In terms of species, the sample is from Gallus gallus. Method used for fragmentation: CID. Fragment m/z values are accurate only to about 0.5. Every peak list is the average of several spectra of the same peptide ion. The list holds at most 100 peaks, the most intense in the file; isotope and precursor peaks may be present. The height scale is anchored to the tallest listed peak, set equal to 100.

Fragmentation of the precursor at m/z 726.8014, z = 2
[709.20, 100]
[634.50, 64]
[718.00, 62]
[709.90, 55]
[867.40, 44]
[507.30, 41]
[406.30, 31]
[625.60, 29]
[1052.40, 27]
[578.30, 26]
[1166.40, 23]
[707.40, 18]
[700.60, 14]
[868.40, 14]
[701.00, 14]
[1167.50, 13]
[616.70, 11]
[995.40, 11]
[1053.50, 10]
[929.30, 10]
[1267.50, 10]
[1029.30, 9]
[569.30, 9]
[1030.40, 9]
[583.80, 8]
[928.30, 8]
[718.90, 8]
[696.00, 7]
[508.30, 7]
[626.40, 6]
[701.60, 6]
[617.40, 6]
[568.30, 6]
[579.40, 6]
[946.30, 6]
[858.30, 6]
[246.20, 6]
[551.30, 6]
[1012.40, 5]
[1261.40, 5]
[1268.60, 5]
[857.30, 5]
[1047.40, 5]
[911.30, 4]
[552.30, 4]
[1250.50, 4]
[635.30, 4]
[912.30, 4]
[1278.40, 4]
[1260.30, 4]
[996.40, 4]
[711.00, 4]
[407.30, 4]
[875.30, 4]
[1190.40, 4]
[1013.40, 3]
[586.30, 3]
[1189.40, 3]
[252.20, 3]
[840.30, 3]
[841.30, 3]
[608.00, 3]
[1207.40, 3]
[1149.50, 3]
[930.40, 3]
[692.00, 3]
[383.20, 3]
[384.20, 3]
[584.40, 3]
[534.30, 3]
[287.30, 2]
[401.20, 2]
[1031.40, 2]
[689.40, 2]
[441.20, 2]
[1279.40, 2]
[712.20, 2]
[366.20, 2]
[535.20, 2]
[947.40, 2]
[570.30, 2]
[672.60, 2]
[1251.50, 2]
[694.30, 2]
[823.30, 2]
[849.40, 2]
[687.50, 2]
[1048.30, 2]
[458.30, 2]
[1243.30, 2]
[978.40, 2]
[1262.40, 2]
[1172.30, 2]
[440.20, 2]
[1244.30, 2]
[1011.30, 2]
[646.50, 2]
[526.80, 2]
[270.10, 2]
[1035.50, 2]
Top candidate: GQTNGQC(cam)EATC(cam)AR
Confidence in the match: near certain
Other possibilities: none close
Monoisotopic mass: 1451.5882 Da | Explained intensity: 59% | Cleavages seen: 10 of 12 | Protein: Mucin-5B (MUC5B, Q98UI9) | Protein's organism: Gallus gallus | Order taken from the database: G1-Q2, A12-R13
Peak assignments: y2 (246.20), y3 (406.30), y4 (507.30), y5 (578.30), y6 (707.40), y7 (867.40), y8 (995.40), y9 (1052.40), y10 (1166.40), y10++ (583.80), y11 (1267.50), y11++ (634.50), b3 (287.30), b4 (401.20), b6 (586.30), b8 (875.30), b9 (946.30), b10 (1047.40), b11 (1207.40), y7-H2O (849.40), y10-NH3 (1149.50), b3-NH3 (270.10), b4-H2O (383.20), b5-H2O (440.20), b5-NH3 (441.20), b6-H2O (568.30), b6-NH3 (569.30), b8-H2O (857.30), b8-NH3 (858.30), b9-H2O (928.30), b9-NH3 (929.30), b10-H2O (1029.30), b11-H2O (1189.40), b11-NH3 (1190.40), b12-NH3 (1261.40), prec-H2O++ (718.00), y3 13C (407.30), y4 13C (508.30), b6-NH3 13C (570.30), y5 13C (579.40), y7 13C (868.40), b9-NH3 13C (930.40), b9 13C (947.40), y8 13C (996.40), b10 13C (1048.30), y9 13C (1053.50), y10 13C (1167.50), b12-NH3 13C (1262.40), y11 13C (1268.60)